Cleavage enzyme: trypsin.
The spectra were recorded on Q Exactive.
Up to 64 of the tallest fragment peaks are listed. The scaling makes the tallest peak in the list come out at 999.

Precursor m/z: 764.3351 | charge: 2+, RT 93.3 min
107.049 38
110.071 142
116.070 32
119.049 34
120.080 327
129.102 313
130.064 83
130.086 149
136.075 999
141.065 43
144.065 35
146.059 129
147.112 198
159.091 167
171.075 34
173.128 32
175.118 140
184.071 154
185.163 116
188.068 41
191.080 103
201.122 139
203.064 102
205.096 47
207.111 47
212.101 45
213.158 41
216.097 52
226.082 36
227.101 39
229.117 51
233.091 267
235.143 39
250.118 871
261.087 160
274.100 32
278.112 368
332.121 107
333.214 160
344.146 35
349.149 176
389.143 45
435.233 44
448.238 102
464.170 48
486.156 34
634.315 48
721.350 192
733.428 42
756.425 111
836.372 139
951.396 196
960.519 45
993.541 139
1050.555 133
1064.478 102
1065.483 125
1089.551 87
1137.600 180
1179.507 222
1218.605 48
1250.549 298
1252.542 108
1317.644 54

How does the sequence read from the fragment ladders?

The precursor, m/z 764.3351 with charge state 2+, has neutral mass 1526.656 Da.

Reading from the C-terminal end, the y series starts at water plus a proton (19.018):
y1 147.112: +128.094 = K
y3 333.214: +186.102 = possibly S + V
y4 448.238: +115.024 = D
y5 634.315: +186.077 = W
y6 721.350: +87.035 = S
y7 836.372: +115.022 = D
y8 951.396: +115.024 = D
y9 1064.478: +113.082 = L/I
y10 1179.507: +115.029 = D
y11 1250.549: +71.042 = A
What is left from the last y ion to MH+: 277.11 = possibly N + Y

Reading the b ions from the N-terminus, with a proton (1.007) as the start:
b2 278.112: +277.105 = possibly N + Y
b3 349.149: +71.037 = A
b4 464.170: +115.021 = D

Sequence with mass gaps: <277.105>ADLDDSWD<186.102>K. L stands for leucine or isoleucine, which have the same mass.

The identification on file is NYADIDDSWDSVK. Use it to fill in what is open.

277.105: NY, 277.106 by calculation
186.102: SV, 186.100 by calculation
Its calculated mass is 1526.653 Da, and the precursor gives 1526.656.

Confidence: 99%
Explained peaks: 129.102 y1-H2O+; 130.086 y1-NH3+; 136.075 imm Y; 147.112 y1+; 159.091 imm W; 201.122 internal-DI-CO; 203.064 internal-DS; 229.117 internal-DI; 250.118 a2+; 261.087 b2-NH3+; 278.112 b2+; 332.121 b3-NH3+; 333.214 y3+; 344.146 internal-DID; 349.149 b3+; 389.143 internal-DSW; 448.238 y4+; 464.170 b4+; 634.315 y5+; 721.350 y6+; 836.372 y7+; 951.396 y8+; 1064.478 y9+; 1065.483 y9+ iso1; 1179.507 y10+; 1250.549 y11+